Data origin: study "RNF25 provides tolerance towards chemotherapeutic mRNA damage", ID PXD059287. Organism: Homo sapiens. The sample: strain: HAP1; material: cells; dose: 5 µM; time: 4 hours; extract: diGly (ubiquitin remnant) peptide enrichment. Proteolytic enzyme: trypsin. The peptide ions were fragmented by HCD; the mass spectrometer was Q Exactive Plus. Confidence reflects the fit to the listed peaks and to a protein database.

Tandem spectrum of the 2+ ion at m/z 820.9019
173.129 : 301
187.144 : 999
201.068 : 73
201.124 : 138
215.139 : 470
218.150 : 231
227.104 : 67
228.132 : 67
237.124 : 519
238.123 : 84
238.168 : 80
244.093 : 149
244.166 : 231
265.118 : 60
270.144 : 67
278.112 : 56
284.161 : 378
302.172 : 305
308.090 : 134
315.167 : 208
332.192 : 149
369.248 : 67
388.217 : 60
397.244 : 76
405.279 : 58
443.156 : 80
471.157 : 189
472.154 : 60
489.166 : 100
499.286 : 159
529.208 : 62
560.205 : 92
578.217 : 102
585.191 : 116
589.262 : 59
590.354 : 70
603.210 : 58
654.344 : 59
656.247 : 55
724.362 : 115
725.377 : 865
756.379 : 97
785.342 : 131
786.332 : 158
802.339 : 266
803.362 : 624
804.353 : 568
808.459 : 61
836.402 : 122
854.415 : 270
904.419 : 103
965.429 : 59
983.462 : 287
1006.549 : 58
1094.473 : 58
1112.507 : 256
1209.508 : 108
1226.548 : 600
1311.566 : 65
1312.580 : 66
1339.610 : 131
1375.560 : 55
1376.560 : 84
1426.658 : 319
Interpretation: TLSINEEEPEGGFSK[Label:2H(4)]
Confidence in the match: 99%
Also possible: none in contention
Modified residues: a SILAC label on K15
Elemental formula: C70H105[2H]4N17O28
Precursor mass error: +0.8 ppm
Explained intensity: 53%
Bond coverage: 9 of 14
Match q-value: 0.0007
Protein match: Liprin-beta-2 (PPFIBP2, Q8ND30)
Observed mass: 1639.789 Da
Annotated peaks: 238.168 -> y2 | 499.286 -> y5 | 725.377 -> y7 | 854.415 -> y8 | 983.462 -> y9 | 1112.507 -> y10 | 1226.548 -> y11 | 1426.658 -> y13 | 215.139 -> b2 | 302.172 -> b3 | 836.402 -> y8-H2O | 1209.508 -> y11-NH3 | 284.161 -> b3-H2O | 397.244 -> b4-H2O | 187.144 -> a2 | 173.129 -> int. LS-CO | 201.124 -> int. LS | 227.104 -> int. EP | 228.132 -> int. IN | 244.093 -> int. NE | 315.167 -> int. SIN